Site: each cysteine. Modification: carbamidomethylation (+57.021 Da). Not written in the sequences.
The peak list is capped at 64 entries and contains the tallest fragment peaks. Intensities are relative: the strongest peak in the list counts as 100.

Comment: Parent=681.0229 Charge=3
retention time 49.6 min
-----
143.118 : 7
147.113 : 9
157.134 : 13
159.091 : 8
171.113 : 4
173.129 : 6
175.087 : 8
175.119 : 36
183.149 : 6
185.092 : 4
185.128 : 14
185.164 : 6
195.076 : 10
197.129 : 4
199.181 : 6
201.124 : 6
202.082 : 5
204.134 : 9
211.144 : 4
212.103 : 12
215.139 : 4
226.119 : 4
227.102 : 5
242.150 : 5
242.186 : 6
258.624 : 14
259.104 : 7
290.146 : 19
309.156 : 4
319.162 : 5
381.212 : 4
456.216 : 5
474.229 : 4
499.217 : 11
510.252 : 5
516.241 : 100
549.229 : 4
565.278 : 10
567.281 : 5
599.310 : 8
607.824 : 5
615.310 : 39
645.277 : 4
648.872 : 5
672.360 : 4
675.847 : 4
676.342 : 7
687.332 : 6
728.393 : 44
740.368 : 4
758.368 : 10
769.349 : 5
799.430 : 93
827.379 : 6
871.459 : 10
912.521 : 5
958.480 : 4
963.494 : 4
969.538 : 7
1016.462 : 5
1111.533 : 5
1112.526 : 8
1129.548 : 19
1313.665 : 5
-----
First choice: IKNSEDALSNGIALVPEDR, 99%
Formula: C86H145N25O32
Mass error: -0.9 ppm
Explained intensity: 74%
Cleavages seen: 13 of 18
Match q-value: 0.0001
Protein match: Xylose import ATP-binding protein XylG (xylG, Q2RGX2)
Organism: Moorella thermoacetica
Measured neutral mass: 2040.047 Da
Residues the ladder does not order: I1-K2, N3-D6, P16-E17
Fragment matches:
GI-CO internal 143.118
AL-CO internal 157.134
GI internal 171.113
LS-CO internal 173.129
y1 175.119
AL internal 185.128
VP internal 197.129
LS internal 201.124
NS internal 202.082
PE internal 227.102
GIA internal 242.150
b2 242.186
y4++ 258.624
SNG internal 259.104
y2 290.146
y4-NH3 499.217
y4 516.241
b11++ 565.278
y5 615.310
b6 687.332
y6 728.393
b7 758.368
y7 799.430
b8 871.459
y8 912.521
b9 958.480
y9 969.538
b11-H2O 1111.533
b11-NH3 1112.526
b11 1129.548
b13 1313.665

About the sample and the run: The sample comes from Moorella thermoacetica ATCC 39073. Experimental condition: strain: ATCC 39073; material: spores; treatment: sporulation at 55 °C; medium: meat liver agar; extract: total spore protein extract. Proteins were digested with trypsin. For these measurements the instrument was Exactive Plus and fragmentation was done by HCD.